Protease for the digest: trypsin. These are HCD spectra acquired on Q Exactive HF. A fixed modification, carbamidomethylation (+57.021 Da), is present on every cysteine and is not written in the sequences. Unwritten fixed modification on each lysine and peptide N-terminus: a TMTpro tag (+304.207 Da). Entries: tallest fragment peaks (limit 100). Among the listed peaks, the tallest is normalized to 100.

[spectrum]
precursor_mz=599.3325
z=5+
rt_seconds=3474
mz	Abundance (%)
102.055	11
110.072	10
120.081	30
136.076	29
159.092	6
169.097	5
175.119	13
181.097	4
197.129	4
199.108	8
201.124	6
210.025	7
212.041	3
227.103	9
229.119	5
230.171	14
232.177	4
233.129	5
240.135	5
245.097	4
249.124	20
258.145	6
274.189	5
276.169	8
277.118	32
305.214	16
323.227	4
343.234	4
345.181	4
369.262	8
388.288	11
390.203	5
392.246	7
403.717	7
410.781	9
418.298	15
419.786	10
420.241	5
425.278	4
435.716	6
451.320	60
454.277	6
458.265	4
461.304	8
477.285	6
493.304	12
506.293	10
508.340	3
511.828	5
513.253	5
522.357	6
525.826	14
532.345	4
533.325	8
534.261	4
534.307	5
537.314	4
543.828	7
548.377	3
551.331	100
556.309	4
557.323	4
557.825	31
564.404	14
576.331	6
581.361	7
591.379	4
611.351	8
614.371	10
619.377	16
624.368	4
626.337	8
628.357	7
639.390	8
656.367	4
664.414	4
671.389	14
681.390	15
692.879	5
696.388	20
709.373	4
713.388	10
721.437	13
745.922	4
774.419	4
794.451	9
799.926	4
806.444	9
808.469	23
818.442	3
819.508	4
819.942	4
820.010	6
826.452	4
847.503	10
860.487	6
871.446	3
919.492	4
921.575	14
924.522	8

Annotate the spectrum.
mz,ion
451.320,y1
425.278,y4 2+
556.309,y6 2+
656.367,y8 2+
713.388,y9 2+
369.262,b1 2+
419.786,b2 2+
493.304,b3 2+
557.825,b4 2+
614.371,b5 2+
671.389,b6 2+
624.368,y8-CH4SO 2+
681.390,y9-CH4SO 2+
410.781,b2-H2O 2+
102.055,immonium E
305.214,intact tag

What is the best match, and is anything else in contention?
KTM(+15.99)EINPENSIM(+15.99)DELRK
Confidence: 0.99

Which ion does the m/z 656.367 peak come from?
You are looking at y8 2+ at m/z 656.367, which corresponds to the last 8 residues (SIMDELRK), charge 2+.